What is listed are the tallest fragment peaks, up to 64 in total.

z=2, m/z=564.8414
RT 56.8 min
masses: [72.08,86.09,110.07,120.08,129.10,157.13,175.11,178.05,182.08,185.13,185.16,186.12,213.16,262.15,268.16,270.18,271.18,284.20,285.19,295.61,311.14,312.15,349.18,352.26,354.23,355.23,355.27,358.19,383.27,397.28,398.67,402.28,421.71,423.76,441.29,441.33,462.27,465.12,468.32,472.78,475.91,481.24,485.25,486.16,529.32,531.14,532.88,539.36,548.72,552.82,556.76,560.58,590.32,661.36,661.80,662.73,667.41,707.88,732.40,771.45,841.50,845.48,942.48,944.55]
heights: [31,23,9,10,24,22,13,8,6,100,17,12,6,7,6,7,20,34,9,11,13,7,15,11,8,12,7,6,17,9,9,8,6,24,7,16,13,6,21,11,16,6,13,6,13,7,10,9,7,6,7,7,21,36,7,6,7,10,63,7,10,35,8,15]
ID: ALVIAAQLSSR (0.99)
Modified residues: none | Molecular formula: C49H89N15O15 | Monoisotopic mass: 1127.6663 Da | Error: +1.8 ppm | Share of listed intensity explained: 55% | Bond coverage: 9 of 10 | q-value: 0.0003 | Protein: Chaperone protein (L484_004713, W9RSC3) | Residues: 371-381 | Stretches of unproven order: S10-R11
Assignments:
- 185.13: b2
- 732.40: y7
- 661.36: y6
- 845.48: y8
- 284.20: b3
- 72.08: imm. V
- 86.09: imm. L/I
- 157.13: a2
- 468.32: b5
- 590.32: y5
- 944.55: y9
- 349.18: y3
- 462.27: y4
- 529.32: y10++
- 355.23: internal VIAA
- 472.78: y9++
- 539.36: b6
- 397.28: b4
- 667.41: b7
- 262.15: y2
- 358.19: y7-NH3++
- 213.16: internal LV

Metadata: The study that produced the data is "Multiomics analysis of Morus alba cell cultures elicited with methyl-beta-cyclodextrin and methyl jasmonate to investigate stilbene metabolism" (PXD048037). Organism: Morus alba. The sample: material: suspension culture cells; extract: total protein, phenol extraction, tryptic digest. Digested with trypsin. The instrument was 6550 iFunnel Q-TOF LC/MS, and the fragmentation method was CID.